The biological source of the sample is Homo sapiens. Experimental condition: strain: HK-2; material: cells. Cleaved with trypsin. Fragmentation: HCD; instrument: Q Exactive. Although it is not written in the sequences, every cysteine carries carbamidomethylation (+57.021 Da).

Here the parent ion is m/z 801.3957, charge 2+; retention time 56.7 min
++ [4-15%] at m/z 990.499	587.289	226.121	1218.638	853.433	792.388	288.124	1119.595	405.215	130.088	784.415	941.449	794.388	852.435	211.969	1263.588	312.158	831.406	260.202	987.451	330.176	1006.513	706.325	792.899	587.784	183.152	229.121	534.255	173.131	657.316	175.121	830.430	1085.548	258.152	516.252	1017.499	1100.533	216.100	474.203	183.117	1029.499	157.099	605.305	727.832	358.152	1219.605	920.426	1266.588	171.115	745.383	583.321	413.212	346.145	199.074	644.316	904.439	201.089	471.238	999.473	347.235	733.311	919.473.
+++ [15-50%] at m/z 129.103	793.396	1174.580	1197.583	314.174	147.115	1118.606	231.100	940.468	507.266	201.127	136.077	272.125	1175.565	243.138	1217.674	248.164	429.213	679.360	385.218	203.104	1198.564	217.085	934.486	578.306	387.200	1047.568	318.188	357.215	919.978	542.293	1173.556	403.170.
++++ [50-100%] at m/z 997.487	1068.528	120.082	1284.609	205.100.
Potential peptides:
  FGLSEAGFNTACVTK: 0.99
Monoisotopic mass: 1600.7555 Da; Error: +13.3 ppm; Share of listed intensity explained: 41%; Cleavages seen: 13 of 14; Protein: Succinate dehydrogenase [ubiquinone] flavoprotein subunit, mitochondrial (SDHA, P31040); Taxon: Homo sapiens; Neutral mass: 1600.777 Da; Residues whose order the peaks leave open: F1-G2
Fragment assignments:
y1 147.115
y2 248.164
y3 347.235
y4 507.266
y5 578.306
y6 679.360
y7 793.396
y8 940.468
y9 997.487
y10 1068.528
y11 1197.583
y12 1284.609
b2 205.100
b3 318.188
b4 405.215
b6 605.305
y1-H2O 129.103
y1-NH3 130.088
y12-H2O 1266.588
b5-H2O 516.252
b6-H2O 587.289
b7-H2O 644.316
prec-H2O 2+ 792.388
int. SEA 288.124
imm(F) 120.082